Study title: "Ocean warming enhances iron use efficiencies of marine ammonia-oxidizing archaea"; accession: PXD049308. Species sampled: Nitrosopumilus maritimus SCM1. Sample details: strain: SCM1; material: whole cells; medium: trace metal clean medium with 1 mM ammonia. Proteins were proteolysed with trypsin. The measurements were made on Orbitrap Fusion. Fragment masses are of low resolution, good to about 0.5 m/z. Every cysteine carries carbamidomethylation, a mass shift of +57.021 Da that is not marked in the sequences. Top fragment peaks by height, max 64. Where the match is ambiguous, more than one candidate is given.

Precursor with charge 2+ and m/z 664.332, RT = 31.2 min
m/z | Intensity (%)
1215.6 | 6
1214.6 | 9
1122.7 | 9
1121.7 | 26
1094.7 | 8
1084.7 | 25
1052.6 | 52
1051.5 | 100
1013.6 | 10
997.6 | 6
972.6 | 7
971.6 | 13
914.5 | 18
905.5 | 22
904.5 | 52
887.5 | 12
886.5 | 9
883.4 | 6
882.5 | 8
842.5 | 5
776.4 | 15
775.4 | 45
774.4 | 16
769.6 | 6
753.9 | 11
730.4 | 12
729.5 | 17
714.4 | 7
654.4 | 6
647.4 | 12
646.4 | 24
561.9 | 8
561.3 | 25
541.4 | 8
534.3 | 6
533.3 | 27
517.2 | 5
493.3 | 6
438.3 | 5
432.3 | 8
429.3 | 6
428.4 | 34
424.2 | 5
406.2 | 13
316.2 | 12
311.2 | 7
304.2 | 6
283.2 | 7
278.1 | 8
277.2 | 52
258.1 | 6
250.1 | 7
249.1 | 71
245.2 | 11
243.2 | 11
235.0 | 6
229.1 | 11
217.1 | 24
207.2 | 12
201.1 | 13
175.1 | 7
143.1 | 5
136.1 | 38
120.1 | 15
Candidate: LYFEELTQER
Estimated probability: 99%
PTMs: none; Molecular formula: C60H90N14O20; Monoisotopic mass: 1326.6456 Da; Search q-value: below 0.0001; Protein match: Carbamoyl phosphate synthase arginine-specific large chain (Nmar_1085, A9A4K3); Observed mass: 1326.649 Da; Stretches of unproven order: none
What each peak is:
175.1 y1
304.2 y2
432.3 y3
533.3 y4
646.4 y5
775.4 y6
904.5 y7
1051.5 y8
1214.6 y9
277.2 b2
424.2 b3
886.5 y7-H2O
887.5 y7-NH3
517.2 y8-H2O 2+
406.2 b3-H2O
249.1 a2
654.4 a5
120.1 immonium F
136.1 immonium Y
534.3 y4 M+1
647.4 y5 M+1
776.4 y6 M+1
905.5 y7 M+1
1052.6 y8 M+1
1215.6 y9 M+1